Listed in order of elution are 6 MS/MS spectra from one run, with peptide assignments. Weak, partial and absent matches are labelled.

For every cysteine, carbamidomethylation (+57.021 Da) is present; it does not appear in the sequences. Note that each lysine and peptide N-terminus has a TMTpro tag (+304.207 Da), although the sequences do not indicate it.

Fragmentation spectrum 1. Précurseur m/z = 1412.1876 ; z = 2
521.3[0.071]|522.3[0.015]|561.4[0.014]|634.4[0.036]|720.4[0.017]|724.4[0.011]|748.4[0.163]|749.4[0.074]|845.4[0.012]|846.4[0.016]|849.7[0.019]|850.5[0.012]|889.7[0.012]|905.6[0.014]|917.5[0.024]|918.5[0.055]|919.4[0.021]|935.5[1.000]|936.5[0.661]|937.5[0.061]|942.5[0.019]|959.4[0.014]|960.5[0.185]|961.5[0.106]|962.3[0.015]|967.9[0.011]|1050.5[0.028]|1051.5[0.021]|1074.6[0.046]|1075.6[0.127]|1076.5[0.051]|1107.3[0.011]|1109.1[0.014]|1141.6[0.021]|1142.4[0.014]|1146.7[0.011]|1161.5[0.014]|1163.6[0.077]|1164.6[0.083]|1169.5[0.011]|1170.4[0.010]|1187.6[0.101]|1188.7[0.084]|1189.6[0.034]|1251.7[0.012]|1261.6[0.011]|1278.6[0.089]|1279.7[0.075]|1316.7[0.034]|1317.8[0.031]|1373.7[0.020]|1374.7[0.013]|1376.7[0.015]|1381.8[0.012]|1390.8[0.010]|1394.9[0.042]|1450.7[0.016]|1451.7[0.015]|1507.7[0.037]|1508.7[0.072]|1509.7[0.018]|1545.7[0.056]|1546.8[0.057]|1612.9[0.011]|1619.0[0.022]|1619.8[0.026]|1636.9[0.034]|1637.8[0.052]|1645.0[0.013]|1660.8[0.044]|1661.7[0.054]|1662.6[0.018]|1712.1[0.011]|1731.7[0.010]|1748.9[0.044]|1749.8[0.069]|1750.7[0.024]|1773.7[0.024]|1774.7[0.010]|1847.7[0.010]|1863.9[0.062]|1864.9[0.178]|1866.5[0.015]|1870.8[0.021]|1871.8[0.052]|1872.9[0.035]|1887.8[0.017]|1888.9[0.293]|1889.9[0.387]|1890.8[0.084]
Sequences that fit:
  TDLNPDNLQ(+0.98)GGDDLDPNYVLSSR (possible)
  TDLNPDN(+0.98)LQGGDDLDPNYVLSSR (possible)
The site of the modification is ambiguous.
Fragment annotation (first sequence): {"y6": 724.4, "y8": 935.5, "y9": 1050.5, "y10": 1163.6, "y11": 1278.6, "y14": 1507.7, "y15": 1636.9, "y16": 1749.8, "y17": 1863.9, "b2": 521.3, "b3": 634.4, "b4": 748.4, "b6": 960.5, "b7": 1074.6, "b8": 1187.6, "b9": 1316.7, "b10": 1373.7, "b12": 1545.7, "b13": 1660.8, "b14": 1773.7, "b15": 1888.9, "y8-H2O": 917.5, "y8-NH3": 918.5, "y15-NH3": 1619.8, "b15-H2O": 1870.8, "b15-NH3": 1871.8, "b2 isotope": 522.3, "b4 isotope": 749.4, "y8-NH3 isotope": 919.4, "y8 isotope": 936.5, "b6 isotope": 961.5, "y9 isotope": 1051.5, "b8 isotope": 1188.7, "y11 isotope": 1279.7, "b9 isotope": 1317.8, "b10 isotope": 1374.7, "b12 isotope": 1546.8, "b13 isotope": 1661.7, "y16 isotope": 1750.7, "b14 isotope": 1774.7, "b15-NH3 isotope": 1872.9, "b15 isotope": 1889.9}

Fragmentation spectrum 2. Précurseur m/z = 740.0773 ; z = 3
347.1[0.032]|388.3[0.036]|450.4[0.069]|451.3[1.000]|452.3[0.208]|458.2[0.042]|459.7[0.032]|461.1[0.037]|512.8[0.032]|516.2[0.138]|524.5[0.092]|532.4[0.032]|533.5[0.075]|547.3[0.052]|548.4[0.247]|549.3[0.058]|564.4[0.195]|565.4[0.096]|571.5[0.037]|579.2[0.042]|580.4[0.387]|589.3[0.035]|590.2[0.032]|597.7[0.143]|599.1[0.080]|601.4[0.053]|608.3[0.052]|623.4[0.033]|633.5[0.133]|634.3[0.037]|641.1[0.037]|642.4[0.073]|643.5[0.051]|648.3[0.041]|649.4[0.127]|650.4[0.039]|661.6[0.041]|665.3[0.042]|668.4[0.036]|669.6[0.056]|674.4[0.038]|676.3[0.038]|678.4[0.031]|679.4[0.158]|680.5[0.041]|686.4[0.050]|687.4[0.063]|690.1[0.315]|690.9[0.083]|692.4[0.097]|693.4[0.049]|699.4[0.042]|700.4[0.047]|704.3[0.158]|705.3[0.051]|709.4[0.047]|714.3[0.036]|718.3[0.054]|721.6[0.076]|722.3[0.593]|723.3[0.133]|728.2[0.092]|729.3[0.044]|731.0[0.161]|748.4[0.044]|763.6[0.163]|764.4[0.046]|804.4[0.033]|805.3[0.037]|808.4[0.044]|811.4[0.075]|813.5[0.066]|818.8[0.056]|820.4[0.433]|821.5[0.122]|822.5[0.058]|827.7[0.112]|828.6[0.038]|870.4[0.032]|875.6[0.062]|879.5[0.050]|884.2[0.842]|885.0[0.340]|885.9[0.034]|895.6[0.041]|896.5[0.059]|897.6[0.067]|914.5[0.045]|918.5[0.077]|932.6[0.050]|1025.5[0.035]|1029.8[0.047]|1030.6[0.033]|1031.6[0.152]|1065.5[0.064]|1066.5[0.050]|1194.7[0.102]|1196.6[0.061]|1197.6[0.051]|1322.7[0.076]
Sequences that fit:
  TMGDVGTVMSLEQIK isolated at M+1 (probable)
Modifications: only the fixed ones
Bond coverage: 7 of 14
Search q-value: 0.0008
Fragment annotation: {"y1": 451.3, "y2": 564.4, "y3": 692.4, "b4": 709.4, "b5": 808.4, "b8": 1065.5, "b9": 1196.6, "b12++": 763.6, "b13++": 827.7, "b14++": 884.2, "b8-H2O++": 524.5, "b10-H2O++": 633.5, "b11-H2O++": 690.1, "y1 isotope": 452.3, "y2 isotope": 565.4, "y3 isotope": 693.4, "b8 isotope": 1066.5, "b9 isotope": 1197.6}

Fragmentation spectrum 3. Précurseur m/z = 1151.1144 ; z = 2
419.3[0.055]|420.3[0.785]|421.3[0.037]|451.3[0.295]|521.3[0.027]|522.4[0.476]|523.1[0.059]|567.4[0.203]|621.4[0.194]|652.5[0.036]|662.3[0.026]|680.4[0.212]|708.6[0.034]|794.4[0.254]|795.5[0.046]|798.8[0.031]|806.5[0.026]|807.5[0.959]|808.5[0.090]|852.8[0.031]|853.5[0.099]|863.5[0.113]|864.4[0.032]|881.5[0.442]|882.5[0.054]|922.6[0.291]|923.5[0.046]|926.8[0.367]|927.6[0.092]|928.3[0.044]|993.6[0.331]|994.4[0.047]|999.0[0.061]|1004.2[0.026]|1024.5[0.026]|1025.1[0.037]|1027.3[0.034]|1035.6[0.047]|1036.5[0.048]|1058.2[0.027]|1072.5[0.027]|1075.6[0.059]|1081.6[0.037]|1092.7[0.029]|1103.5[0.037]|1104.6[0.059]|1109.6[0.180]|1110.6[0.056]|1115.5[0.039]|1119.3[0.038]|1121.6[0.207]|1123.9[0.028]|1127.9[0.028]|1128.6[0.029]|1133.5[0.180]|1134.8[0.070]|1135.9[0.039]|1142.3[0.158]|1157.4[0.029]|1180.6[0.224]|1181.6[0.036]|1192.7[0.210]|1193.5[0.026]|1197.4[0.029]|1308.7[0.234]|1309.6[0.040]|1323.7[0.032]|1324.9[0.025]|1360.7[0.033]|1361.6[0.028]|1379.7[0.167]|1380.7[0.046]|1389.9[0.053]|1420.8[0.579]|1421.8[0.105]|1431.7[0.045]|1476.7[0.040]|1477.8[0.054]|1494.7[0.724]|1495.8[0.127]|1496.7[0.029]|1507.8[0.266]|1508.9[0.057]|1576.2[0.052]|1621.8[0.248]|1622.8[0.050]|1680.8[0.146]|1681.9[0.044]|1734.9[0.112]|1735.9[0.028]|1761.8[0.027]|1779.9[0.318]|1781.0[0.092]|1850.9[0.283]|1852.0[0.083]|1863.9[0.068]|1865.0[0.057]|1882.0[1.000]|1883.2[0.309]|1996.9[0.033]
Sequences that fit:
  N(+0.98)FINSPMAQADWVAK (probable)
Modifications: deamidation on N1
Bond coverage: 14 of 14
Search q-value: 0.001
Fragment annotation: {"y1": 451.3, "y2": 522.4, "y3": 621.4, "y4": 807.5, "y5": 922.6, "y6": 993.6, "y7": 1121.6, "y8": 1192.7, "y9": 1323.7, "y10": 1420.8, "y11": 1507.8, "y12": 1621.8, "y13": 1734.9, "y14": 1882.0, "b1": 420.3, "b2": 567.4, "b3": 680.4, "b4": 794.4, "b5": 881.5, "b7": 1109.6, "b8": 1180.6, "b9": 1308.7, "b10": 1379.7, "b11": 1494.7, "b12": 1680.8, "b13": 1779.9, "b14": 1850.9, "y7-NH3": 1104.6, "y14-H2O": 1863.9, "b5-H2O": 863.5, "b7-NH3": 1092.7, "b11-H2O": 1476.7, "b11-NH3": 1477.8, "b13-H2O": 1761.8, "a3": 652.5, "a5": 853.5, "a7": 1081.6, "prec-H2O++": 1142.3, "b1 isotope": 421.3, "b4 isotope": 795.5, "y4 isotope": 808.5, "b5 isotope": 882.5, "y5 isotope": 923.5, "y6 isotope": 994.4, "b7 isotope": 1110.6, "b8 isotope": 1181.6, "y8 isotope": 1193.5, "b9 isotope": 1309.6, "y9 isotope": 1324.9, "b10 isotope": 1380.7, "y10 isotope": 1421.8, "b11 isotope": 1495.8, "y11 isotope": 1508.9, "y12 isotope": 1622.8, "b12 isotope": 1681.9, "y13 isotope": 1735.9, "b13 isotope": 1781.0, "b14 isotope": 1852.0}

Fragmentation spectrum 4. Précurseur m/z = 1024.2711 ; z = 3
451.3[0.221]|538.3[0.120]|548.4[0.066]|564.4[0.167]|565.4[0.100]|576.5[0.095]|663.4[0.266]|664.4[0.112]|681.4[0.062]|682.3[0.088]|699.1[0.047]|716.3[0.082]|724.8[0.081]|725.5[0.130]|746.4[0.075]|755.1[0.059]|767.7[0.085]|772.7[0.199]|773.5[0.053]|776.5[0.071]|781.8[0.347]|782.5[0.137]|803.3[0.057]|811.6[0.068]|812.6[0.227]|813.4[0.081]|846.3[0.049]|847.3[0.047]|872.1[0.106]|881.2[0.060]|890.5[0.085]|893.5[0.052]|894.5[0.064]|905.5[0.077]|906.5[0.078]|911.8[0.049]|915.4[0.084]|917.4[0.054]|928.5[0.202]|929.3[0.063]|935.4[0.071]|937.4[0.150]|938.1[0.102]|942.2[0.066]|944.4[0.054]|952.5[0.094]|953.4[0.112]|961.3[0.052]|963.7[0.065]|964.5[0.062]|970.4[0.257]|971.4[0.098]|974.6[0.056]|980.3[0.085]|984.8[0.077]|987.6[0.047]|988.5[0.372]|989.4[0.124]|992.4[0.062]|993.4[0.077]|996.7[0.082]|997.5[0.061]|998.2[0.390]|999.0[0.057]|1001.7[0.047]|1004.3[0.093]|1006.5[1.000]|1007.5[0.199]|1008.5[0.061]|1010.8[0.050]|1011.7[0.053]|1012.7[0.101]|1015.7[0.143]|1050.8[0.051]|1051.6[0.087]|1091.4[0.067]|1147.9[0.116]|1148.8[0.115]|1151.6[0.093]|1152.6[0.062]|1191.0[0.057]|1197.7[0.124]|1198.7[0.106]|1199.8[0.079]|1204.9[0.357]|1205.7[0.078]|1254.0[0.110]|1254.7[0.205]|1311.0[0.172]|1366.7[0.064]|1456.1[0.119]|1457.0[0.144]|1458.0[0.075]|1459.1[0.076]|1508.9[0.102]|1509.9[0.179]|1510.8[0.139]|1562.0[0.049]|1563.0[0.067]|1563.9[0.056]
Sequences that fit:
  NEGNKPLSLPTIFCNIVLK isolated at M+1 (likely)
  NEGN(+0.98)KPLSLPTIFCNIVLK (unlikely)
  N(+0.98)EGNKPLSLPTIFCNIVLK (unlikely)
The 1 Da shift has two readings: isotope or deamidation.
Fragment annotation (first sequence): {"y1": 451.3, "y2": 564.4, "y3": 663.4, "y4": 776.5, "y5": 890.5, "y6": 1050.8, "y7": 1197.7, "y10": 1508.9, "y10++": 755.1, "y11++": 811.6, "y13++": 911.8, "b2": 548.4, "b5": 1151.6, "b5++": 576.5, "b7++": 681.4, "b9": 1562.0, "b9++": 781.8, "b13++": 1010.8, "b15++": 1147.9, "b17++": 1254.0, "b9-H2O++": 772.7, "y3 isotope": 664.4, "b5 isotope": 1152.6, "y7 isotope": 1198.7}

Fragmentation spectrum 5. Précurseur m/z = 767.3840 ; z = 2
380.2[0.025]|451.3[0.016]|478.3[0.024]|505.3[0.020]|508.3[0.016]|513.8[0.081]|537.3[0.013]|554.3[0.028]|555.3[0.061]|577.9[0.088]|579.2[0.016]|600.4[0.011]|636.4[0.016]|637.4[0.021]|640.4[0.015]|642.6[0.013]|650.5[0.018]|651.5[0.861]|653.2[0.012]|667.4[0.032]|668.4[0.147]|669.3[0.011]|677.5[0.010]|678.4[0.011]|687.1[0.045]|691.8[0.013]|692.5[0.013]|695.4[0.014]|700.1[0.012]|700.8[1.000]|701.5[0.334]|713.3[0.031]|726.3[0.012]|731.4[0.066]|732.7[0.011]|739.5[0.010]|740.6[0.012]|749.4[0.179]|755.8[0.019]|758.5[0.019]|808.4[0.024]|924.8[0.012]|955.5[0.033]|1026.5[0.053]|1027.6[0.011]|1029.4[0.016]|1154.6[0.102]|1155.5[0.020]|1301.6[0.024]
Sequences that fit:
  TVMGDFAQFVD (probable)
Modifications: only the fixed ones
Bond coverage: 6 of 10
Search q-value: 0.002
Fragment annotation: {"y3": 380.2, "y4": 508.3, "b2": 505.3, "b5": 808.4, "b6": 955.5, "b7": 1026.5, "b8": 1154.6, "b9": 1301.6, "b7 isotope": 1027.6, "b8 isotope": 1155.5}

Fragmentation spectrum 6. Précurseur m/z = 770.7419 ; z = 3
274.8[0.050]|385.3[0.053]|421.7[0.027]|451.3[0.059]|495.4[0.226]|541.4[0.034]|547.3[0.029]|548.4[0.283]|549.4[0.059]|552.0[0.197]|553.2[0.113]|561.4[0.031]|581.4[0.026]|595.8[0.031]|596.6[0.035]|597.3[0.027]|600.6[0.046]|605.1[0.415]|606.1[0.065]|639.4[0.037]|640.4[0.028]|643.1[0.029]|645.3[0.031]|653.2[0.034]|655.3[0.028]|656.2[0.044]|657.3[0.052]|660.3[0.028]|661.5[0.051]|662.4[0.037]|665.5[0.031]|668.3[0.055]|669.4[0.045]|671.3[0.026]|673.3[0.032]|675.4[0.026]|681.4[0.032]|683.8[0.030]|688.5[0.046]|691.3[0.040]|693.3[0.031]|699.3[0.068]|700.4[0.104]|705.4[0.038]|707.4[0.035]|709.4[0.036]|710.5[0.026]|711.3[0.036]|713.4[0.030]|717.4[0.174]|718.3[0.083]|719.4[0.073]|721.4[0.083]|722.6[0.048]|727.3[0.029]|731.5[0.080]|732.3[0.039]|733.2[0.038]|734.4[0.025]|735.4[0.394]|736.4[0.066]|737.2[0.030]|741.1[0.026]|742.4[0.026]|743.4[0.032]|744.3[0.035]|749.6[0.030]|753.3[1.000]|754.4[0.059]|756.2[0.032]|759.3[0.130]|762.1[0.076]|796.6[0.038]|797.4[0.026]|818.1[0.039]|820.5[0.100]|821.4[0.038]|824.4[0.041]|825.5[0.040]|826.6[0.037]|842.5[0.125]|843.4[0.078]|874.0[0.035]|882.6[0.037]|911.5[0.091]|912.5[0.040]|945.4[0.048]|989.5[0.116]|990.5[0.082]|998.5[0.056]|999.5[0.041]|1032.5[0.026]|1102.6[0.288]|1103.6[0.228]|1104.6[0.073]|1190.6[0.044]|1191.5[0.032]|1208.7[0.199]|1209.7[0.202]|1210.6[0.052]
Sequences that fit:
  EFFNFLPLSN(+0.98)QDPAPIR (possible)
  EFFNFLPLSNQ(+0.98)DPAPIR (unlikely)
The site of the modification is ambiguous.
Fragment annotation (first sequence): {"y3": 385.3, "y6": 668.3, "y8": 911.5, "y9": 998.5, "y11": 1208.7, "y11++": 605.1, "y13++": 735.4, "b2": 581.4, "b4": 842.5, "b5": 989.5, "b5++": 495.4, "b6": 1102.6, "b6++": 552.0, "b4-H2O": 824.4, "y5 or a2": 553.2, "a3 or b9++": 700.4, "b4 isotope": 843.4, "y8 isotope": 912.5, "b5 isotope": 990.5, "y9 isotope": 999.5, "b6 isotope": 1103.6}

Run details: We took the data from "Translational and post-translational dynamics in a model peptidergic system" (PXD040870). Biological source: Rattus norvegicus. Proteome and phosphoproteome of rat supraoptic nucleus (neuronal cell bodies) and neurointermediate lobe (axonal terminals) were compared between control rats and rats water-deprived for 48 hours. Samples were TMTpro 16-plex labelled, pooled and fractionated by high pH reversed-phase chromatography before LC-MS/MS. Conditions of this sample: strain: Sprague Dawley; material: supraoptic nucleus (neuronal cell bodies); group: treatments mixed within TMT plex: control and 48 h water deprivation; fraction: 12. Protein digestion was performed with trypsin. Instrument: Orbitrap Fusion Lumos; fragmentation: CID. MS2 resolution: low (0.5 m/z tolerance).